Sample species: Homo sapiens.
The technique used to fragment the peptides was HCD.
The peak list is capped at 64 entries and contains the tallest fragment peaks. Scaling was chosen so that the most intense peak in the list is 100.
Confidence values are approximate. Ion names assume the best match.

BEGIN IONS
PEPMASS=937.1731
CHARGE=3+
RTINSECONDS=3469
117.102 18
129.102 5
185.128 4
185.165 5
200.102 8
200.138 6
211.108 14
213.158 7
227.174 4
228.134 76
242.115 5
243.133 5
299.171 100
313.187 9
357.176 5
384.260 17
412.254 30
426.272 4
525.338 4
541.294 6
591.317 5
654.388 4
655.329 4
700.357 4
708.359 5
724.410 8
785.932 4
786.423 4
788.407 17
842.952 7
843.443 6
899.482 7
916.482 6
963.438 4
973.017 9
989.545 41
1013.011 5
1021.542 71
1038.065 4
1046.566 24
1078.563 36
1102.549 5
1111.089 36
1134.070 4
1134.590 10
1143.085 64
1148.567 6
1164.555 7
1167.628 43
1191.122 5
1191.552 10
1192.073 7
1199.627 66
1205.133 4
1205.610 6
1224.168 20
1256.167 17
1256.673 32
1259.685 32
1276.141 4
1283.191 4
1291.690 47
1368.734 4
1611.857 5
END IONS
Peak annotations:
185.128 internal AI
185.165 internal VI-CO
200.102 internal QA
200.138 a2
211.108 b2-NH3
213.158 internal VI
227.174 internal II
228.134 b2
243.133 internal IE
299.171 b3
313.187 internal QAI
357.176 internal IEN
384.260 a4
412.254 b4
426.272 internal QAII
525.338 b5
724.410 y7-CH4SO
788.407 y7
899.482 y16^2
973.017 y17^2
989.545 y18-CH4SO^2
1021.542 y18^2
1046.566 y19-CH4SO^2
1078.563 y19^2
1111.089 y20-CH4SO^2
1143.085 y20^2
1167.628 y21-CH4SO^2
1191.122 y21-NH3^2
1199.627 y21^2
1224.168 y22-CH4SO^2
1256.167 y22^2
1256.673 y22^2+i
1259.685 y23-CH4SO^2
1291.690 y23^2
Best hit: VQAIIENPFLNGEVIRLDGAIRM(ox)QP
Assignment confidence: 0.90
PTMs: oxidation on M23
Calculated mass: 2808.4956 Da
Error: +0.7 ppm
Share of listed intensity explained: 84%
Neutral mass: 2808.497 Da
Stretches of unproven order: V1-Q2, L10-D18, G19-P25